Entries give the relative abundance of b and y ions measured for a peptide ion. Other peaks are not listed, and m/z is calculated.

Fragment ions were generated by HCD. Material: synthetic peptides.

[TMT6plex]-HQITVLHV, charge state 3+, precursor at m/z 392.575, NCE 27
118.086	6 "y1"
184.118	12 "b1++"
184.618	1 "y3++"
234.152	20 "y4++"
248.147	92 "b2++"
255.145	74 "y2"
284.676	3 "y5++"
304.690	17 "b3++"
341.218	2 "y6++"
355.213	35 "b4++"
367.229	100 "b1"
368.229	46 "y3"
404.748	26 "b5++"
405.248	9 "y7++"
461.290	8 "b6++"
467.298	18 "y4"
495.288	68 "b2"
529.819	3 "b7++"
568.345	54 "y5"
608.372	5 "b3"
681.429	10 "y6"
709.419	5 "b4"
808.488	11 "b5"
809.488	5 "y7"
921.572	7 "b6"

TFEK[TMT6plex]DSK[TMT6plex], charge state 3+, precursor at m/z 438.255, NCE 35
249.123	22 "b2"
376.276	30 "y1"
463.308	43 "y2"
468.300	63 "y4++"
532.821	100 "y5++"
578.335	30 "y3"
606.355	13 "y6++"

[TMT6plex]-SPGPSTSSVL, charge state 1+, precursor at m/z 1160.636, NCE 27
317.202	18 "b1"
471.276	7 "b3"
655.361	5 "b5"
690.367	5 "y7"
747.388	1 "y8"
756.409	10 "b6"
843.441	9 "b7"
844.441	100 "y9"
930.473	12 "b8"
1029.541	30 "b9"

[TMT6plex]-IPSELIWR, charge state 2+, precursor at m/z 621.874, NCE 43
175.119	80 "y1"
343.254	100 "b1"
361.198	19 "y2"
440.307	2 "b2"
474.282	7 "y3"
527.339	5 "b3"
587.366	26 "y4"
656.382	48 "b4"
716.409	4 "y5"
769.466	31 "b5"
803.441	8 "y6"
882.550	9 "b6"
900.494	76 "y7"

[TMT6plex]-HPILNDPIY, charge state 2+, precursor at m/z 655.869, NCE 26
182.081	2 "y1"
295.165	3 "y2"
345.729	4 "b4++"
367.229	19 "b1"
392.218	25 "y3"
402.750	4 "b5++"
460.264	100 "b6++"
464.282	1 "b2"
507.245	5 "y4"
508.790	91 "b7++"
565.332	22 "b8++"
577.366	17 "b3"
621.288	1 "y5"
690.450	13 "b4"
734.372	2 "y6"
804.493	15 "b5"
919.520	76 "b6"
944.509	3 "y8"
1016.573	3 "b7"
1129.657	3 "b8"

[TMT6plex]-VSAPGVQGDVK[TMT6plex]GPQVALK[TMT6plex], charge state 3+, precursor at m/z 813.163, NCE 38
329.239	82 "b1"
330.236	7 "y4++"
376.276	73 "y1"
416.271	80 "b2"
487.308	100 "b3"
489.360	33 "y2"
560.397	46 "y3"
584.361	4 "b4"
641.382	15 "b5"
649.932	24 "y8++"
659.465	16 "y4"
699.466	83 "y9++"
740.450	18 "b6"
748.945	36 "b11++"
756.979	4 "y10++"
777.456	17 "b12++"
785.490	14 "y11++"
787.524	4 "y5"
825.983	1 "b13++"
849.519	11 "y12++"
868.509	9 "b7"
884.577	19 "y6"
890.012	12 "b14++"
899.054	7 "y13++"
927.564	4 "y14++"
939.546	9 "b15++"
941.598	35 "y7"
975.065	11 "b16++"
976.091	54 "y15++"
1011.609	9 "y16++"
1031.607	5 "b17++"
1040.557	29 "b9"
1055.125	17 "y17++"
1298.856	3 "y8"
1397.924	2 "y9"

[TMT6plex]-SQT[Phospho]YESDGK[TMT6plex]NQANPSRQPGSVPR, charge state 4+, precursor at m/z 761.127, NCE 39
175.119	23 "y1"
272.172	17 "y2"
317.202	16 "b1"
371.240	3 "y3"
445.261	15 "b2"
515.294	6 "y5"
540.799	14 "y10++"
597.821	4 "y11++"
612.346	39 "y6"
622.348	4 "y15+++"
633.339	7 "y12++"
641.355	100 "y16+++"
697.368	12 "y13++"
708.708	22 "y18+++"
740.405	20 "y7"
751.723	5 "y19+++"
754.390	11 "y14++"
806.077	20 "y20+++"
961.530	10 "y16++"
981.454	4 "b13++"
1062.559	5 "y18++"
1120.440	5 "b7"

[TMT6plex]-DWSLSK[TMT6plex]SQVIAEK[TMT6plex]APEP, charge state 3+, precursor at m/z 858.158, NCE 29
345.197	33 "b1"
695.890	67 "b8++"
745.424	100 "b9++"
801.966	67 "b10++"
837.485	67 "b11++"
902.006	33 "b12++"
970.541	33 "y7"
1116.154	33 "b14++"